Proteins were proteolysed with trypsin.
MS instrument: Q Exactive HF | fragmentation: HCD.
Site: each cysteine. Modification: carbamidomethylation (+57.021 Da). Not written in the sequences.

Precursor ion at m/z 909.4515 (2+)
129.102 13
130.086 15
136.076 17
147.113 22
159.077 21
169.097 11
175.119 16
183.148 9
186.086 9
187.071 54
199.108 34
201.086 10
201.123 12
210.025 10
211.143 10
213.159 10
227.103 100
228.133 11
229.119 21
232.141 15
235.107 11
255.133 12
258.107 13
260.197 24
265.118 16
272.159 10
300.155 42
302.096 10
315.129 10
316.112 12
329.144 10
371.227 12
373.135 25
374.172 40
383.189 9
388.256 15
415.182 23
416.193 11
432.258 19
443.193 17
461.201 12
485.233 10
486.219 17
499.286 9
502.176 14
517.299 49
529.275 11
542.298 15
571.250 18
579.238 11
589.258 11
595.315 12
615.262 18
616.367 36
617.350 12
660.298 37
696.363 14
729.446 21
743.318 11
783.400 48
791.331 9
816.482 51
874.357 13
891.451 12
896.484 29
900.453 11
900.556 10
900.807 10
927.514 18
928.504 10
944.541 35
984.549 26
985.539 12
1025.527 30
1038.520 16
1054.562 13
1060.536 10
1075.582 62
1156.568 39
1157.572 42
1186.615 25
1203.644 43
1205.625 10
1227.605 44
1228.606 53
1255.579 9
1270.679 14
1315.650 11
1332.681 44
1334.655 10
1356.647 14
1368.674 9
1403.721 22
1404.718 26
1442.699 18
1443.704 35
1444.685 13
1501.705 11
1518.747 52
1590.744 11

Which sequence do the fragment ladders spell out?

A precursor at m/z 909.4515 with charge 2+ means a neutral mass of 1816.888 Da.

y series | from C-terminus | start H2O + H+ (19.018):
y1 147.113: +128.095 = K
y2 260.197: +113.084 = L/I
y3 388.256: +128.059 = Q
y4 517.299: +129.043 = E
y5 616.367: +99.068 = V
y6 729.446: +113.079 = L/I
y7 816.482: +87.036 = S
y8 944.541: +128.059 = Q
y9 1075.582: +131.041 = M
y10 1203.644: +128.062 = Q
y11 1332.681: +129.037 = E
y12 1403.721: +71.040 = A
y13 1518.747: +115.026 = perhaps D
The gap from the last y ion to the whole peptide (MH+) is 299.15, which corresponds to a gap that fits L/I + W (order open)

b-ion ladder, read starting at the N-terminus, from a single proton (1.007):
b 187.071: +186.064 = a gap that fits W, or A + D, or E + G (order open)
b 300.155: +113.084 = L/I
b 415.182: +115.027 = perhaps D
b 486.219: +71.037 = A
b 615.262: +129.043 = E
b 743.318: +128.056 = Q
b 874.357: +131.039 = M

So far the sequence reads [gap 186.064]L[gap 115.027]AEQMQSLVEQLK, with masses in place of the unread parts. Read L as L or I.

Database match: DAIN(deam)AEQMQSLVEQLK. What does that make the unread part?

DA accounts for the 186.064 gap (calc. 186.064).
N(deam) accounts for the 115.027 gap (calc. 115.027).
Peptide mass: 1816.888 Da (calculated).

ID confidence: very strong
Ion assignments: 147.113: y(1); 260.197: y(2); 388.256: y(3); 517.299: y(4); 616.367: y(5); 729.446: y(6); 816.482: y(7); 944.541: y(8); 1075.582: y(9); 1203.644: y(10); 1332.681: y(11); 1403.721: y(12); 1518.747: y(13); 187.071: b(2); 300.155: b(3); 415.182: b(4); 486.219: b(5); 615.262: b(6); 743.318: b(7); 874.357: b(8); 129.102: y(1)-H2O; 130.086: y(1)-NH3; 371.227: y(3)-NH3; 499.286: y(4)-H2O; 927.514: y(8)-NH3; 1186.615: y(10)-NH3; 1315.650: y(11)-NH3; 159.077: a(2); 272.159: a(3); 900.453: precursor-H2O^2+; 316.112: int N(deam)AE; 329.144: int AEQ; 1404.718: y(12) isotope